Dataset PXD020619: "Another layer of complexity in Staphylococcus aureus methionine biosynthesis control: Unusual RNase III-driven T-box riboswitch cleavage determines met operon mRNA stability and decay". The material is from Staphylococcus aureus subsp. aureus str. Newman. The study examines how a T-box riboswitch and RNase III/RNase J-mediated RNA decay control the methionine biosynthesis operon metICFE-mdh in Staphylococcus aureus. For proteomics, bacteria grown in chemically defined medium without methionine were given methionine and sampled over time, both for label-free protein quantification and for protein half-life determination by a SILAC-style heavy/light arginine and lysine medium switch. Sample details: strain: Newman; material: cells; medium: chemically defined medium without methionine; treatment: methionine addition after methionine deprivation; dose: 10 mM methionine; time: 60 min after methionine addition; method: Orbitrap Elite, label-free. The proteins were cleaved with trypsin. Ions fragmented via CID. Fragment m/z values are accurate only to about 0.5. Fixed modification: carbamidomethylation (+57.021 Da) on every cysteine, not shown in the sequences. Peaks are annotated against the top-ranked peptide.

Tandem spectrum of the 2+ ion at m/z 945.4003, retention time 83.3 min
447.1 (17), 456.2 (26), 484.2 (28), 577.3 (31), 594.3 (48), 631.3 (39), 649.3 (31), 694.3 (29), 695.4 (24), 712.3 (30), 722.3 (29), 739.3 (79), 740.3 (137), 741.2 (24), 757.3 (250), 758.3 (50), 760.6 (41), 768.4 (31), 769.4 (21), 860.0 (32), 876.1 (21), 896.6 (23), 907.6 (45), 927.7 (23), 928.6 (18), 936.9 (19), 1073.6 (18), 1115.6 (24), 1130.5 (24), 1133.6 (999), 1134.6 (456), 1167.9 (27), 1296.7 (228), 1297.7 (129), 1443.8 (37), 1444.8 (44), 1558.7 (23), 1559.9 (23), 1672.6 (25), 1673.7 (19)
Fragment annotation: 631.3 -> y6, 760.6 -> y7 +E, 907.6 -> y8 +F, 1133.6 -> y10 +PE, 1296.7 -> y11 +Y, 1443.8 -> y12 +F, 1558.7 -> y13 +D, 860.0 -> y14 2+ +C, 447.1 -> b4, 594.3 -> b5 +F, 757.3 -> b6 +Y, 1130.5 -> b9 +PEF, 1672.6 -> b14, 1115.6 -> y10-H2O, 577.3 -> b5-NH3, 739.3 -> b6-H2O, 740.3 -> b6-NH3, 741.2 -> b6-NH3 iso1, 758.3 -> b6 iso1, 1134.6 -> y10 iso1, 1297.7 -> y11 iso1, 1559.9 -> y13 iso1, 1673.7 -> b14 iso1
Possible sequences:
#1 GNCDFYPEFENEAVAK | 99%
PTMs: only the fixed ones; Formula: C83H116N20O29S; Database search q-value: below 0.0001; Neutral mass: 1888.786 Da